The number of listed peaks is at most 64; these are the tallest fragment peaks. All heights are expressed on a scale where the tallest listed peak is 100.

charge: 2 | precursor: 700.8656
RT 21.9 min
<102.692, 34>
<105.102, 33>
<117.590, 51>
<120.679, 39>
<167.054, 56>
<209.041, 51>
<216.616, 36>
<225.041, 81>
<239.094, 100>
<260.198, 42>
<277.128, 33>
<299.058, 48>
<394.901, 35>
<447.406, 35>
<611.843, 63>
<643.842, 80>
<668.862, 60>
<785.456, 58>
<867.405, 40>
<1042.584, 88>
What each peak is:
mz,ion
1042.584,y11
643.842,y13++
785.456,y8
260.198,y2
Peptide candidates:
1. NPM(ox)GSLGSRPGALK (good)
Monoisotopic mass: 1399.7242 Da | Precursor error: -5.4 ppm | Explained intensity: 25% | Bonds covered: 4 of 13 | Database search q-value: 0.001 | Protein's organism: Nitrospira moscoviensis | Observed mass: 1399.717 Da

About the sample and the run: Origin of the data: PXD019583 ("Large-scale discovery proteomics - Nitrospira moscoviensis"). Species of origin: Nitrospira moscoviensis. Recorded for this sample: run type: fraction series; strain: M-1; genome: NZ_CP011801.1; material: cells; medium: NOB mineral salts medium with nitrite; setting: membrane bioreactor, steady state; extract: soluble protein fraction, high pH reversed-phase fractionated; fraction: high pH fraction 6. Enzyme used for proteolysis: trypsin. Measured on Q Exactive.